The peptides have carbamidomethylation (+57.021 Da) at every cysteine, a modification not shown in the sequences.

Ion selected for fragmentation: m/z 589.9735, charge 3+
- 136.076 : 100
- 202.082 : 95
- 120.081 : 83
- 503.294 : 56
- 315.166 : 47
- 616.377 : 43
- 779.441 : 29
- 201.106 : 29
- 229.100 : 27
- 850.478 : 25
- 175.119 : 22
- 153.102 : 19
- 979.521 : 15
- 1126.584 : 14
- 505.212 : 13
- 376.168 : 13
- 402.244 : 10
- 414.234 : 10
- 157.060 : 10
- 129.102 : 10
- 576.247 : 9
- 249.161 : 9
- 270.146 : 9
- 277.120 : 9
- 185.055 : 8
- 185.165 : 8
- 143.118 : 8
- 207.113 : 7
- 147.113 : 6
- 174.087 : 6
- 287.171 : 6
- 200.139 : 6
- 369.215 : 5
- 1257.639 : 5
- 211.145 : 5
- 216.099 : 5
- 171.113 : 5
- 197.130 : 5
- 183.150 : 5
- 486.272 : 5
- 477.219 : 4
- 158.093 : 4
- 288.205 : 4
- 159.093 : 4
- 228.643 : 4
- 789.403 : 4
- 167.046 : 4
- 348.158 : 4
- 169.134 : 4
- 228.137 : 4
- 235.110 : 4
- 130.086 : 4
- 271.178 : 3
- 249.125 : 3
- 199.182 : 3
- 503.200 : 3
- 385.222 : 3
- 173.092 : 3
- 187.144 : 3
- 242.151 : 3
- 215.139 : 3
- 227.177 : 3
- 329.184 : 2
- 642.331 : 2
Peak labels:
- immonium Y, 136.076
- b2, 202.082
- immonium F, 120.081
- y4, 503.294
- b3, 315.166
- y5, 616.377
- y6, 779.441
- internal PM-CO, 201.106
- internal PM, 229.100
- y7, 850.478
- y1, 175.119
- y8, 979.521
- y9, 1126.584
- internal PMFE, 505.212
- internal PMF, 376.168
- y3, 402.244
- b4, 414.234
- internal PMFEA, 576.247
- internal FE, 277.120
- b2-NH3, 185.055
- internal AY-CO, 207.113
- a2, 174.087
- a3, 287.171
- internal NI-CO, 200.139
- y10, 1257.639
- internal TN, 216.099
- internal VP, 197.130
- y4-NH3, 486.272
- y1-NH3, 158.093
- y2, 288.205
- b7, 789.403
- internal FEA, 348.158
- internal VP-CO, 169.134
- internal NI, 228.137
- internal AY, 235.110
- y2-NH3, 271.178
- internal FE-CO, 249.125
- y3-NH3, 385.222
- internal IT-CO, 187.144
- internal IT, 215.139
- internal ITN, 329.184
- b6, 642.331
Leading candidate: SNIVPMFEAYITNLR
Estimated confidence: 99%
Precursor mass error: -2.2 ppm
Matched intensity: 85%
Cleavages seen: 13 of 14

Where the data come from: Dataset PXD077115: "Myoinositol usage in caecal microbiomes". The sample was sourced from Gallus gallus. Recorded for this sample: material: enrichment culture cell pellet from caecal digesta; treatment: 13C-labelled myo-inositol, 1 mM; dose: 1 mM; time: 8 hour incubation; medium: anaerobic minimal medium, 39 °C. The peptides result from digestion with trypsin. Which instrument and fragmentation? Q Exactive HF and HCD.